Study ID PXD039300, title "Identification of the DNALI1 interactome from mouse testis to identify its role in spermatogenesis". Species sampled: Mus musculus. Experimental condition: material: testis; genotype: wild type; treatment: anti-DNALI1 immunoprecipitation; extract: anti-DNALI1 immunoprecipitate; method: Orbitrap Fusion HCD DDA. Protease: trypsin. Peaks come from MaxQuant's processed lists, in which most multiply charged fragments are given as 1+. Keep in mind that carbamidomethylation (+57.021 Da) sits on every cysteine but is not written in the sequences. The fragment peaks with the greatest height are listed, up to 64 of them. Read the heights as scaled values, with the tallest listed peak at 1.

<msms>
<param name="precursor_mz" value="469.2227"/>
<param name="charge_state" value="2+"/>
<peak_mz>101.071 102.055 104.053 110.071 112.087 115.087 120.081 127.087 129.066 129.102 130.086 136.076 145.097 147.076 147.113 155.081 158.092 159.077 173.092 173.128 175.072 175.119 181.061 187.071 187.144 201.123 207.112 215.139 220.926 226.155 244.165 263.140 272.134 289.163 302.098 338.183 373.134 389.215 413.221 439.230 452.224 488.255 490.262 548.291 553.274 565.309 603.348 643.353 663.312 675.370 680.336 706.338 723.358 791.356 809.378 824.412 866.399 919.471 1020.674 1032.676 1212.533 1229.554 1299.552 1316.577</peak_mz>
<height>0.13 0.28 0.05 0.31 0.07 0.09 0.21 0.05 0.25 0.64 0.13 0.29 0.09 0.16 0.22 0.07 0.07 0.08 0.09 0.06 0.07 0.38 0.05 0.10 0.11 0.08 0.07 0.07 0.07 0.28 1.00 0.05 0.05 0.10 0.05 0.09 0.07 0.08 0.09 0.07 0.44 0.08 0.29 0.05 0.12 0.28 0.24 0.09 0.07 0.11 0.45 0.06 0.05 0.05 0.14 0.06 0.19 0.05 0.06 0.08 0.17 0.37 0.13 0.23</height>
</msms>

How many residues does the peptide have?
8 residues in total.

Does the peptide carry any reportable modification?
No, there is none to report.

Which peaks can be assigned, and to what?
y1 = 147.113 | y4 = 565.309 | y5 = 680.336 | y6 = 809.378 | y7 = 866.399 | b2 = 129.066 | b4 = 373.134 | y1-H2O = 129.102 | y1-NH3 = 130.086 | y5-NH3 = 663.312 | a2 = 101.071 | internal-GED = 302.098 | imm. E = 102.055 | imm. R-NH3 = 112.087 | imm. F = 120.081

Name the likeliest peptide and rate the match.
- AGEDFRDK | firm

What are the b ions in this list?
b2 and b4.

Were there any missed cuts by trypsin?
The sequence shows 1: after R6.